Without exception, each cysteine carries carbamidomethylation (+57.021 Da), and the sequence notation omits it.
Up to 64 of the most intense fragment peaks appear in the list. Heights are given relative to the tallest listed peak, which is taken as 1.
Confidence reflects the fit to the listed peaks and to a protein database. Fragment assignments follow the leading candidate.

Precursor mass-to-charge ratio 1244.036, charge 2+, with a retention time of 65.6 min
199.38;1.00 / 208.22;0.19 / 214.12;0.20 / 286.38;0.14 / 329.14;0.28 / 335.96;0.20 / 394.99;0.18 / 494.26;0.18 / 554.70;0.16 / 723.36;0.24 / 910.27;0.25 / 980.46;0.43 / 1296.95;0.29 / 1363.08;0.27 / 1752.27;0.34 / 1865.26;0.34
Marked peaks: {"980.46": "y(9)", "329.14": "b(3)", "723.36": "y(6)", "214.12": "b(2)", "494.26": "y(4)"}
Interpretation: NVDMSEEM(+15.99)QQDAIDAATQAFEK
How sure: weak, 40%
Not ruled out: NVDM(+15.99)SEEMQQDAIDAATQAFEK (very weak, 20%)
Measured neutral mass: 2486.057 Da

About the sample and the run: Material from Schistosoma mansoni was analysed. Recorded for this sample: material: esophageal fragment of adult worm; time: adult, 45 days after mouse infection. Proteolysis was carried out with trypsin. The measurements were made on Q Exactive HF.